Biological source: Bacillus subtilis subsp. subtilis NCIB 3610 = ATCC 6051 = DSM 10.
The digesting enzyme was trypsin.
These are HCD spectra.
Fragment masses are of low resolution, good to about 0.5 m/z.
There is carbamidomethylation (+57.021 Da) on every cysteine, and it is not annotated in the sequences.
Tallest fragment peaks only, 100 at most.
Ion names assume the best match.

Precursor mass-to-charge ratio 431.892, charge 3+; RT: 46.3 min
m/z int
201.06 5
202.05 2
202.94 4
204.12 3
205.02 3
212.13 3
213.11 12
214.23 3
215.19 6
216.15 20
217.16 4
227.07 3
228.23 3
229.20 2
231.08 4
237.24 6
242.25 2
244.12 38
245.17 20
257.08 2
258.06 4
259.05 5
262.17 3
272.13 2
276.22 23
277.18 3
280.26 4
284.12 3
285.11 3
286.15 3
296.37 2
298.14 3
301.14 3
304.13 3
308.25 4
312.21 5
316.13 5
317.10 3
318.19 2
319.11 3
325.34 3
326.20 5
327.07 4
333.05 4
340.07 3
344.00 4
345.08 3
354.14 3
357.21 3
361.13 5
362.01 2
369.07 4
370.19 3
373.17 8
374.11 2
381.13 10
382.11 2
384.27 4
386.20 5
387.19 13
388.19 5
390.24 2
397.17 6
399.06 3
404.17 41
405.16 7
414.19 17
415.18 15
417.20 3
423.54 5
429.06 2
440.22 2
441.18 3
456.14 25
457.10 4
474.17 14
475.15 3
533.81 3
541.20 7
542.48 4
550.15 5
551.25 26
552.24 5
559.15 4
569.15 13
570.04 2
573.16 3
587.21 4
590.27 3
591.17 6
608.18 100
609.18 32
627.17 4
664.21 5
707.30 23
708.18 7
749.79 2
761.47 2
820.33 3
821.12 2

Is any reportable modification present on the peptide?
No reportable modification.

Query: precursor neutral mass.
1292.654 Da, from (m/z − 1.00728) × 3.

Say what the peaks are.
276.22 [y2 +TR]; 404.17 [y3 +Q]; 551.25 [y4 +F]; 608.18 [y5 +G]; 707.30 [y6 +V]; 244.12 [b2 +GW]; 373.17 [b3 +E]; 474.17 [b4 +T]; 587.21 [b5 +I]; 387.19 [y3-NH3]; 456.14 [b4-H2O]; 569.15 [b5-H2O]; 216.15 [a2]; 374.11 [b3 isotope]; 405.16 [y3 isotope]; 457.10 [b4-H2O isotope]; 475.15 [b4 isotope]; 552.24 [y4 isotope]; 570.04 [b5-H2O isotope]; 609.18 [y5 isotope]; 708.18 [y6 isotope]

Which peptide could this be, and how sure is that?
GWETIVGFQTR
ID confidence: near certain, 99%
Close rivals: none

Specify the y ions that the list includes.
y2, y3, y4, y5 and y6.